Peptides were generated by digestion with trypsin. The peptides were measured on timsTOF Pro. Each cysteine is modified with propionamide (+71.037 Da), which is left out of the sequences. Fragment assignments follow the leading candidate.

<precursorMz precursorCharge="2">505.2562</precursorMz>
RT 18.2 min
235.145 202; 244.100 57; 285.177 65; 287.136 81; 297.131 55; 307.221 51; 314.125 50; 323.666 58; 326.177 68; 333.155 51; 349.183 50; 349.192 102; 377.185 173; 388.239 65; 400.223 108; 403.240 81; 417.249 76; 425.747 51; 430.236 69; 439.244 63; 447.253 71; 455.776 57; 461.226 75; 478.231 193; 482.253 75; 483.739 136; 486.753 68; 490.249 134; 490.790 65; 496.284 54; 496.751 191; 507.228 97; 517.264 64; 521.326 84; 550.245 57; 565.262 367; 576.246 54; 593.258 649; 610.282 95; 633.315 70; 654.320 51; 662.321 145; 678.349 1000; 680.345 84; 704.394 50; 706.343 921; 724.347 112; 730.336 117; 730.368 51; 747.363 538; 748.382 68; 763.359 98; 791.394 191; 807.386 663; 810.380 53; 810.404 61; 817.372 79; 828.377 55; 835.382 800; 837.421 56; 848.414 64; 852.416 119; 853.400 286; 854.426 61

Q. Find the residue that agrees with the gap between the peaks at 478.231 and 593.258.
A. For a gap of 115.027, the match is aspartate (D), with residue mass 115.027.

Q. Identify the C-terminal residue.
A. R, arginine.

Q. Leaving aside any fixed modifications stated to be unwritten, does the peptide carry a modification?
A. No, none.

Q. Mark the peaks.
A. 377.185 = y3, 478.231 = y4, 593.258 = y5, 297.131 = y5(2+), 706.343 = y6, 763.359 = y7, 417.249 = b4, 633.315 = b6, 835.382 = b8, 730.336 = b7-H2O, 817.372 = b8-H2O, 807.386 = a8

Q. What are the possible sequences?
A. FVGLDTDSR (98%)

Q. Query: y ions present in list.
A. y3, y4, y5, y6 and y7.

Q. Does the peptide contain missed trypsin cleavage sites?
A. No.

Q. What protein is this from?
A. Trafficking protein particle complex subunit 9 (TRAPPC9, Q96Q05), residues 187 to 195.